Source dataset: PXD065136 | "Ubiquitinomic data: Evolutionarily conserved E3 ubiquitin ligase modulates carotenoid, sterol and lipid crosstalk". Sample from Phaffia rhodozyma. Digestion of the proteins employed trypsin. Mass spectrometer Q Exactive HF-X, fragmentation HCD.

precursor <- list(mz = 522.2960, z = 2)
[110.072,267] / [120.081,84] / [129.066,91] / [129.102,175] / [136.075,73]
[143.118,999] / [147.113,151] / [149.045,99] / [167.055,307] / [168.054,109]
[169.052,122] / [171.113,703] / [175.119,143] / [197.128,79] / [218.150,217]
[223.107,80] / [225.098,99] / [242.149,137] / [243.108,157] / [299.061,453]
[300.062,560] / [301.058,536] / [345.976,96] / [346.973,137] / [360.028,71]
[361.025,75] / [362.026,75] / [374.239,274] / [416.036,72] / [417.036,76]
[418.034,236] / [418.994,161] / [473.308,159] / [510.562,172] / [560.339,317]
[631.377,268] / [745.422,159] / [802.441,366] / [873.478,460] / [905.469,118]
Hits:
1) GLAGNASVGVAK: high, 99%
Modified residues: none; Error: +0.3 ppm; Explained intensity: 52%; Bond coverage: 9 of 11; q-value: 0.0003; Measured neutral mass: 1042.577 Da; Stretches of unproven order: G1-L2, G9-V10
Peak annotations:
129.066 AG internal
129.102 y1-H2O
143.118 a2
147.113 y1
171.113 b2
218.150 y2
242.149 b3
243.108 AGN internal
374.239 y4
473.308 y5
560.339 y6
631.377 y7
745.422 y8
802.441 y9
873.478 y10